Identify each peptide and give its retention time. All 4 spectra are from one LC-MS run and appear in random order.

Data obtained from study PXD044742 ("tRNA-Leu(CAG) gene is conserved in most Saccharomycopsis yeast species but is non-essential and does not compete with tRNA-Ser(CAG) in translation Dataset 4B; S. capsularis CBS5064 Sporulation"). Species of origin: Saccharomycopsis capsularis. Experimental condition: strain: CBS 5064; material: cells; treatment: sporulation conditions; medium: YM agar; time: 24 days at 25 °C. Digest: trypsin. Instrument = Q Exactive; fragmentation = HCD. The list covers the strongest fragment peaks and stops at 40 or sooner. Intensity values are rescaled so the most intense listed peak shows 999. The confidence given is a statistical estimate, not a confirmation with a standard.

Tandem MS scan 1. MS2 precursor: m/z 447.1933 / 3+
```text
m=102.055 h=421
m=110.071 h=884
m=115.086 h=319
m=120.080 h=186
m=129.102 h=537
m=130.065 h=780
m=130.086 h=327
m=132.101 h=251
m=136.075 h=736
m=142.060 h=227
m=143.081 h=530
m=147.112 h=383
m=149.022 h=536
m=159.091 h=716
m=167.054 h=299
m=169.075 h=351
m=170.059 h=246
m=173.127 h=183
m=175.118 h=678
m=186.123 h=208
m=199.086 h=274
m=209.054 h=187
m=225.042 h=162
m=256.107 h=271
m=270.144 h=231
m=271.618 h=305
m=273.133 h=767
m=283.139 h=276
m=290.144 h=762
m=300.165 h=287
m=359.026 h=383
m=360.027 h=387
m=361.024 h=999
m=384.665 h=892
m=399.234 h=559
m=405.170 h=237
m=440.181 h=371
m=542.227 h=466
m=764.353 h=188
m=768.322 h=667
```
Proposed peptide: NWAAEPEHDDR
Estimated confidence: high, 99%
Matched peaks:
102.055 → immonium E
110.071 → immonium H
159.091 → immonium W
175.118 → y1
271.618 → y4²⁺
273.133 → a2
290.144 → y2
384.665 → y6²⁺
405.170 → y3
440.181 → y7-H2O²⁺
542.227 → y4
768.322 → y6
tR = 29.5 min

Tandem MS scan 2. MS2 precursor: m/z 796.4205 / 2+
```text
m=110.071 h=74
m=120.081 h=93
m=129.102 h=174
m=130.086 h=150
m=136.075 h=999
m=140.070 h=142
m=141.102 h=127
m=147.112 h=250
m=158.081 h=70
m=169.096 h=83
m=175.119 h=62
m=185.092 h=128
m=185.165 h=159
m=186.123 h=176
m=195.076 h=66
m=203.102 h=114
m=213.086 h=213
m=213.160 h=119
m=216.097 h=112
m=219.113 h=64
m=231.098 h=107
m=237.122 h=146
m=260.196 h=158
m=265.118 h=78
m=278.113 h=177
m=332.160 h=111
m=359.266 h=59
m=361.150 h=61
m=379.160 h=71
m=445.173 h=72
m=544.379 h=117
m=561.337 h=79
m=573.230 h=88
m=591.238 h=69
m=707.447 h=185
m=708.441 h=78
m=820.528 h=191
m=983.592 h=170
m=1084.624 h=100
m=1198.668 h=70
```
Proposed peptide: ETYNTYIYK[Carbamidomethyl]VLK
Estimated confidence: fairly high, 90%
Matched peaks:
129.102 → y1-H2O
130.086 → y1-NH3
136.075 → immonium Y
147.112 → y1
185.165 → internal-VL-CO
203.102 → a2
213.086 → b2-H2O
213.160 → internal-VL
216.097 → internal-NT
231.098 → b2
237.122 → internal-TY-CO
260.196 → y2
265.118 → internal-TY
278.113 → internal-YN
359.266 → y3
361.150 → internal-TYN-H2O
379.160 → internal-TYN
544.379 → y4
561.337 → internal-IYK[Carbamidomethyl]V
591.238 → b5-H2O
707.447 → y5
820.528 → y6
983.592 → y7
1084.624 → y8
1198.668 → y9
tR = 92.7 min

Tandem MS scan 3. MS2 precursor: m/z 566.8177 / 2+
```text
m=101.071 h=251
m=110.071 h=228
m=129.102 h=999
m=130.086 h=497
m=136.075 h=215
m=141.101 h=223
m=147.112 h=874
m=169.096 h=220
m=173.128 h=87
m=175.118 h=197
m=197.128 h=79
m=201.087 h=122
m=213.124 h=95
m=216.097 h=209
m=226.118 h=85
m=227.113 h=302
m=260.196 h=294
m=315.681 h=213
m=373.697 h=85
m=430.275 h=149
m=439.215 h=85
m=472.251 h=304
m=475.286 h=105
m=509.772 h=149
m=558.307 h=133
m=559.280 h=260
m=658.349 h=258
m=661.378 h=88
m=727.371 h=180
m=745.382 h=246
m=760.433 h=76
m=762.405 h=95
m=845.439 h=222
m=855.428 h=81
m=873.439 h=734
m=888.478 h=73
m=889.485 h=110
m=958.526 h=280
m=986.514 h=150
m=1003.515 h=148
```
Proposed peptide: SRIDSVSQLK
Estimated confidence: high, 99%
Matched peaks:
101.071 → immonium Q
129.102 → y1-H2O
130.086 → y1-NH3
147.112 → y1
216.097 → internal-SQ
227.113 → b2-NH3
260.196 → y2
472.251 → b4
475.286 → y4
558.307 → precursor-NH3²⁺
559.280 → b5
658.349 → b6
727.371 → b7-H2O
745.382 → b7
845.439 → a8
855.428 → b8-H2O
873.439 → b8
958.526 → a9
986.514 → b9
tR = 34.3 min

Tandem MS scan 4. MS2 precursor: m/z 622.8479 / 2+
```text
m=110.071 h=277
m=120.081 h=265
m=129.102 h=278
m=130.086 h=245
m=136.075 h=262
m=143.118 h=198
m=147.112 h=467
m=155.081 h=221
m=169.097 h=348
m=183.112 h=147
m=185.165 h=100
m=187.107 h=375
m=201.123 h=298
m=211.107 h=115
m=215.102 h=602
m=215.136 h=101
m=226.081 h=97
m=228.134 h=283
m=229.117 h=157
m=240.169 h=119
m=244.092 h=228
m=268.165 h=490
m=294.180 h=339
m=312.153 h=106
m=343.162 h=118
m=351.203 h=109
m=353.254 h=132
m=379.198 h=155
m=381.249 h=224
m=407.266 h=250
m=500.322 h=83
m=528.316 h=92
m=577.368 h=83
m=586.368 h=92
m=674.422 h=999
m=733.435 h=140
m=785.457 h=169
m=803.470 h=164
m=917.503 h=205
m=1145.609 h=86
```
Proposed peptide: VDLNEPGILFK
Estimated confidence: high, 99%
Matched peaks:
120.081 → immonium F
129.102 → y1-H2O
130.086 → y1-NH3
147.112 → y1
155.081 → internal-PG
187.107 → a2
201.123 → internal-DL-CO
215.102 → b2
226.081 → internal-NE-H2O
228.134 → internal-LN
229.117 → internal-DL
244.092 → internal-NE
268.165 → internal-PGI
294.180 → y2
343.162 → internal-DLN
381.249 → internal-PGIL
407.266 → y3
528.316 → internal-PGILF
577.368 → y5
674.422 → y6
785.457 → y7-H2O
803.470 → y7
917.503 → y8
1145.609 → y10
tR = 107.0 min